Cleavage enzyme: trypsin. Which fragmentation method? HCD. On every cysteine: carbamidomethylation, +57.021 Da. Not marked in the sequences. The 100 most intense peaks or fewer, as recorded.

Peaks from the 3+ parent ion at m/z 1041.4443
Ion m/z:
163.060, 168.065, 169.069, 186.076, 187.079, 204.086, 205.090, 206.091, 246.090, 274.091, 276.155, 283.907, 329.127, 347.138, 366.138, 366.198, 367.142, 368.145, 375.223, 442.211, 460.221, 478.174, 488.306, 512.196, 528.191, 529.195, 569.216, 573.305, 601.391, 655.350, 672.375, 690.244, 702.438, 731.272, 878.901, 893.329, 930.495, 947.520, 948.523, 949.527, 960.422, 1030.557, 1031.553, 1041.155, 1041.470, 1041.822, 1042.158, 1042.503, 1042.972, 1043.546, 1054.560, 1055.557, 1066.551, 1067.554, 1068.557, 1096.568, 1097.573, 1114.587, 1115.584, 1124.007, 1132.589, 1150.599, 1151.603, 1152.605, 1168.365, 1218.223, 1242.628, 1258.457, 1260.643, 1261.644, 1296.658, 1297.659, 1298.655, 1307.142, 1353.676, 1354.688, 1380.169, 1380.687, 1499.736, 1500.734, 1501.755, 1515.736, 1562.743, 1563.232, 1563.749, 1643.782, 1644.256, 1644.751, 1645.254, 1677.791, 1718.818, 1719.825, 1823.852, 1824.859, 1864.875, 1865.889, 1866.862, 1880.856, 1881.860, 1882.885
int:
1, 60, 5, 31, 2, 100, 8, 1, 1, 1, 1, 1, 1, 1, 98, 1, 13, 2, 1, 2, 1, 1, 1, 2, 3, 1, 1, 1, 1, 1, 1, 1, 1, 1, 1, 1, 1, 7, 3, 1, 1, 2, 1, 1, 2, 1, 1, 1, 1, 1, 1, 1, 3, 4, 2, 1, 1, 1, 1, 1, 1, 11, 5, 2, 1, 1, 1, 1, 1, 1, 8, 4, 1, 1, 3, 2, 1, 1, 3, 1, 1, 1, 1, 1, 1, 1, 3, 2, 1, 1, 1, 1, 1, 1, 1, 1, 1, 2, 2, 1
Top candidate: N(HexNAc6Hex5Fuc1)MTLLVEK
Match probability: 90%
Elemental formula: C125H212N16O72S; Calculated mass: 3121.3140 Da; Backbone bonds with an ion: 2 of 7; Neutral mass: 3121.311 Da; Order not fixed by the main ion series: N1-L4, V6-K8
Labelled peaks:
mz,ion
488.306,y4
460.221,b4
573.305,b5
329.127,b3-H2O
442.211,b4-H2O
168.065,ox HexNAc-2H2O
186.076,ox HexNAc-H2O
204.086,ox HexNAc
366.138,ox HexHexNAc
512.196,ox HexHexNAcFuc
528.191,ox Hex2HexNAc
947.520,Y0
1150.599,Y1
1296.658,Y1+Fuc
1353.676,Y2
1499.736,Y2+Fuc
169.069,ox HexNAc-2H2O isotope
187.079,ox HexNAc-H2O isotope
205.090,ox HexNAc isotope
206.091,ox HexNAc 2nd isotope
367.142,ox HexHexNAc isotope
368.145,ox HexHexNAc 2nd isotope
529.195,ox Hex2HexNAc isotope
948.523,Y0 isotope
949.527,Y0 2nd isotope
1151.603,Y1 isotope
1152.605,Y1 2nd isotope
1297.659,Y1+Fuc isotope
1298.655,Y1+Fuc 2nd isotope
1354.688,Y2 isotope
1500.734,Y2+Fuc isotope